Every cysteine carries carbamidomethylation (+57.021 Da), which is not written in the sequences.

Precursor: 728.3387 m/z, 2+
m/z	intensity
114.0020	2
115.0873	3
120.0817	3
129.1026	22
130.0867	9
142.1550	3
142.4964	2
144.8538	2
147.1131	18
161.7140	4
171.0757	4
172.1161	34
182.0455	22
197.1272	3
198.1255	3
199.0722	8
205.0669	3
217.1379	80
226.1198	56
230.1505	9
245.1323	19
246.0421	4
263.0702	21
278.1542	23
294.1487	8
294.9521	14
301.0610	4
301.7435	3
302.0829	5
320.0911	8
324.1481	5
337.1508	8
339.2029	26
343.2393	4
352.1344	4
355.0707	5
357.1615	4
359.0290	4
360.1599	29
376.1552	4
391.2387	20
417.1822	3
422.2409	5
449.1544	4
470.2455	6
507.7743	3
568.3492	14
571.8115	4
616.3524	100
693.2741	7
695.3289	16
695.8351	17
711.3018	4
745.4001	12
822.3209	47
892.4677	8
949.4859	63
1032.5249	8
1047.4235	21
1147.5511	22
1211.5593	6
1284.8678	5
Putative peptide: MLDM(+15.99)GFEPQIMK, probability 99%
Modifications: oxidation on M4
Chemical formula: C63H102N14O19S3
Monoisotopic mass: 1454.6608 Da
Share of listed intensity explained: 73%
Protein's organism: Homo sapiens
Residues the ladder does not order: M1-L2, P8-Q9
Explained peaks:
120.0817 → imm F
129.1026 → y1-H2O+
130.0867 → y1-NH3+
147.1131 → y1+
198.1255 → internal PQ-CO
205.0669 → internal M(+15.99)G
217.1379 → a2+
226.1198 → internal PQ
245.1323 → b2+
263.0702 → internal DM(+15.99)
278.1542 → y2+
320.0911 → internal DM(+15.99)G
339.2029 → internal PQI
352.1344 → internal M(+15.99)GF
360.1599 → b3+
376.1552 → internal LDM(+15.99)
391.2387 → y3+
470.2455 → internal PQIM
616.3524 → y5+
693.2741 → b6-H2O+
745.4001 → y6+
822.3209 → b7-H2O+
892.4677 → y7+
949.4859 → y8+
1032.5249 → y9-CH4SO+
1047.4235 → b9-H2O+
1147.5511 → y10-CH4SO+
1211.5593 → y10+

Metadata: The sample material stems from Homo sapiens. The protease used was trypsin. The fragments were produced by HCD.